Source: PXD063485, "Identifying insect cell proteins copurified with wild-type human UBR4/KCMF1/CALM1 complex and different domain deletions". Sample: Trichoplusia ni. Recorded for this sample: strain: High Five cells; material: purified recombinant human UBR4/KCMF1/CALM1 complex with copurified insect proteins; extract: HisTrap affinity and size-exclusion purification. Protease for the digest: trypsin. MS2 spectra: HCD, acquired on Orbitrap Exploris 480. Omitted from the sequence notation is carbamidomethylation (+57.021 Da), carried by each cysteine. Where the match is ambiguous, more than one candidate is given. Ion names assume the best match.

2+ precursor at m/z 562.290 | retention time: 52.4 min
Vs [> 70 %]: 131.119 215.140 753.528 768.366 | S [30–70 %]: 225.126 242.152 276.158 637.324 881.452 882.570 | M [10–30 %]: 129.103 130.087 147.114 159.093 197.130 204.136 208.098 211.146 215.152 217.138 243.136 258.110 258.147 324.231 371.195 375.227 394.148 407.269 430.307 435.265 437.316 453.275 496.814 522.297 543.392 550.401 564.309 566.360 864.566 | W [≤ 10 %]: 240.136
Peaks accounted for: 129.10 = y1-H2O, 130.09 = y1-NH3, 147.11 = y1, 215.14 = a2, 225.13 = b2-H2O, 243.14 = b2, 258.15 = y2-H2O, 276.16 = y2, 375.23 = y3, 394.15 = internal-MDF, 522.30 = y4, 637.32 = y5, 768.37 = y6, 881.45 = y7
Best match: ELLMDFVEK (confident)
Theoretical neutral mass: 1122.5631 Da
Matched intensity: 45%
Bond coverage: 7 of 8